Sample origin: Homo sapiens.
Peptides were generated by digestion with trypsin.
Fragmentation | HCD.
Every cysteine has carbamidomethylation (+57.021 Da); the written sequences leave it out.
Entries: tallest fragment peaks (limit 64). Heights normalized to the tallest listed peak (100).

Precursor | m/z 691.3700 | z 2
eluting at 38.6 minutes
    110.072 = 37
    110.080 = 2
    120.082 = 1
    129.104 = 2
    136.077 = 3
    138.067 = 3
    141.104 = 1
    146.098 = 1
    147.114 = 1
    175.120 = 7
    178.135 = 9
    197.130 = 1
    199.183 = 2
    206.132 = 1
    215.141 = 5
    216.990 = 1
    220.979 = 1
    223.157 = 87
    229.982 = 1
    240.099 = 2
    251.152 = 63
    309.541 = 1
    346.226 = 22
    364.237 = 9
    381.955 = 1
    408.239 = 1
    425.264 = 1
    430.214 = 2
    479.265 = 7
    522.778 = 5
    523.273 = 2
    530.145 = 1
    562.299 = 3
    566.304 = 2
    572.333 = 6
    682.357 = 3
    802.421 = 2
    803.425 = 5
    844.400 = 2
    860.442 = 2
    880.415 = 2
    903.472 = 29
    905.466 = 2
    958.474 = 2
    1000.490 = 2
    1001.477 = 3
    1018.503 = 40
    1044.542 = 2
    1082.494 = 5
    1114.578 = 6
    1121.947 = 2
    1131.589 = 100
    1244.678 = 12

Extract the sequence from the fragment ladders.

A neutral mass of 1380.725 Da follows from the precursor at m/z 691.3700 with charge 2+.

The y series goes from the C-terminus, and its starting value is water plus a proton (19.018):
y1 175.120: +156.102 = R
y3 425.264: +250.144 = a gap (could be H + L/I, in either order)
y4 572.333: +147.069 = F
y6 802.421: +230.088 = a gap (could be E + T, in either order)
y7 903.472: +101.051 = T
y8 1018.503: +115.031 = a mass that would fit D
y9 1131.589: +113.086 = L/I
y10 1244.678: +113.089 = L/I
Step from the last y ion to MH+: 137.05 = H

b series (read from the N-terminus; start 1.007, a proton):
b2 251.152: +250.145 = a gap (could be H + L/I, in either order)
b3 364.237: +113.085 = L/I
b4 479.265: +115.028 = a mass that would fit D

So far the sequence reads HLL(115.028 Da)T(230.088 Da)F(250.144 Da)R, with masses in place of the unread parts. L stands for leucine or isoleucine, which have the same mass.

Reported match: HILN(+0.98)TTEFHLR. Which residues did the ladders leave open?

The gap of 115.028 is N(+0.98), calculated 115.027.
The gap of 230.088 is TE, calculated 230.090.
The gap of 250.144 is HL, calculated 250.143.
Total: 1380.715 Da calculated, 1380.725 Da from the precursor.

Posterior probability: 0.99
Fragment ions:
175.120	y1+
425.264	y3+
572.333	y4+
802.421	y6+
903.472	y7+
1018.503	y8+
1131.589	y9+
566.304	y9++
1244.678	y10+
251.152	b2+
364.237	b3+
479.265	b4+
408.239	y3-NH3+
1000.490	y8-H2O+
1001.477	y8-NH3+
346.226	b3-H2O+
562.299	b5-H2O+
223.157	a2+
682.357	parent-H2O++
110.072	imm. H
120.082	imm. F